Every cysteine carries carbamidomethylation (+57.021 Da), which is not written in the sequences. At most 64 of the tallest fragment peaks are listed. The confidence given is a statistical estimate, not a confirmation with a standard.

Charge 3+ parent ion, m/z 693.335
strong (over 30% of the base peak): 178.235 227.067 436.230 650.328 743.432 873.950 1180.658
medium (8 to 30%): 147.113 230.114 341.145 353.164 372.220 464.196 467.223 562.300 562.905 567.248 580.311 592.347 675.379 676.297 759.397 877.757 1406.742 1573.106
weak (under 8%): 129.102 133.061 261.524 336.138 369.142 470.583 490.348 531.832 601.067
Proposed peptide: [+42.0106]-SDSPDQPEPPKDPKELEK (0.90)
Modified residues: acetylation on the N-terminus
Elemental formula: C89H140N22O35
Theoretical neutral mass: 2076.9851 Da
Intensity explained: 46%
Bond coverage: 5 of 17
Measured neutral mass: 2076.983 Da
Fragment ions: [(147.113, "y1+"), (743.432, "y6+"), (372.220, "y6++"), (1180.658, "y10+"), (1406.742, "y12+"), (873.950, "y15++"), (129.102, "y1-H2O+"), (759.397, "y13-NH3++"), (227.067, "b2-H2O+"), (341.145, "PDQ internal")]

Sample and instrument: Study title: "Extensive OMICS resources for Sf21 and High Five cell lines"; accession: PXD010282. The study covers Spodoptera frugiperda and Trichoplusia ni. Experimental condition: strain: High Five; material: cells; extract: tryptic peptides, high pH reversed-phase prefractionated; method: MaxQuant Andromeda peak list, HCD FTMS. The enzyme used for digestion was trypsin. Fragment m/z values are singly charged equivalents where a charge could be assigned, and as recorded otherwise.